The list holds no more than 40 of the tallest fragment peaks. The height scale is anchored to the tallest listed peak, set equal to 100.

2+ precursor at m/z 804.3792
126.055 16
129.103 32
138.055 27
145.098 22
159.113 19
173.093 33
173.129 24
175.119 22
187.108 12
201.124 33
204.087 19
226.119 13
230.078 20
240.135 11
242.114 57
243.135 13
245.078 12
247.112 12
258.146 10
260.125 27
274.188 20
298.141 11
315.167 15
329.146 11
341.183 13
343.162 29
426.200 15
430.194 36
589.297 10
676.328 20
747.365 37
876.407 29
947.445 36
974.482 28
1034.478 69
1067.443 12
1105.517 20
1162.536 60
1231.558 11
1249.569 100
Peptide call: TASVSGASAEASGEQ[+0.9840]VR [high]
Formula: C63H106N20O29; Mass error: +0.2 ppm; Bonds covered: 13 of 16; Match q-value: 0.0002; Organism: Mus musculus; Observed mass: 1606.744 Da
Annotation: 175.119: y1, 274.188: y2, 589.297: y5, 676.328: y6, 747.365: y7, 876.407: y8, 947.445: y9, 1034.478: y10, 1105.517: y11, 1162.536: y12, 1249.569: y13, 173.093: b2, 260.125: b3, 430.194: y8-NH3^2, 1231.558: y13-H2O, 242.114: b3-H2O, 341.183: b4-H2O, 145.098: a2, 159.113: internal SV-CO, 187.108: internal SV, 240.135: internal ASV-H2O, 258.146: internal ASV, 315.167: internal VSGA

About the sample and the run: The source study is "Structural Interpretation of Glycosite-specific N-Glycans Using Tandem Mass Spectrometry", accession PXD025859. Conditions of this sample: organism: Mus musculus; material: brain; treatment: sialidase. Digestion of the proteins employed trypsin. Instrument used: Orbitrap Fusion Lumos. Fragmentation used: HCD.